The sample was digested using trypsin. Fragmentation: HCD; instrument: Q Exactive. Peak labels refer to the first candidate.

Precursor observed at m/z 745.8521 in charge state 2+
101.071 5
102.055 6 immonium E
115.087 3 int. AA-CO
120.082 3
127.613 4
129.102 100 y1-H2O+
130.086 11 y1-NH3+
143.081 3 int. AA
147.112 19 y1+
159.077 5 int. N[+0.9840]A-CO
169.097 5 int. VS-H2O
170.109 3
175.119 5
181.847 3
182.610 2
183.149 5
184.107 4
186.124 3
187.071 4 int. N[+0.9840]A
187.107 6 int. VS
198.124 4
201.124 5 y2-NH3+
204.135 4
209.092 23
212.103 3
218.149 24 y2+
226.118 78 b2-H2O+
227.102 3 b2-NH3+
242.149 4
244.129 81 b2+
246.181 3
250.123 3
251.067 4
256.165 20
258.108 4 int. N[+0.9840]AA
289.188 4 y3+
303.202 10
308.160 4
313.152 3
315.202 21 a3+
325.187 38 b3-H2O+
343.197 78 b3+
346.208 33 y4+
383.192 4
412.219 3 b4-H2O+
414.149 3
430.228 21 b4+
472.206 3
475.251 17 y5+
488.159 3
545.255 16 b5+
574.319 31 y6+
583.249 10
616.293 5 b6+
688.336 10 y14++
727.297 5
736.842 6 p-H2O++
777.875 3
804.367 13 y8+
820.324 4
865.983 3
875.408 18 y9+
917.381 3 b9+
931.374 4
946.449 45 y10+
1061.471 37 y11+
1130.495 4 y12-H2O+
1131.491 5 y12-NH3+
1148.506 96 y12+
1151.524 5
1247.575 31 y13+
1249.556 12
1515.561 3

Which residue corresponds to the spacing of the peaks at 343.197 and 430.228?
Taking the difference yields 87.031, in agreement with serine (S), residue mass 87.032.

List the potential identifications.
DKVSN[+0.9840]AADDVEGAAK, probability 99%

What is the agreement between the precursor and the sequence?
Calc. m/z 745.8521, error 0.0 ppm.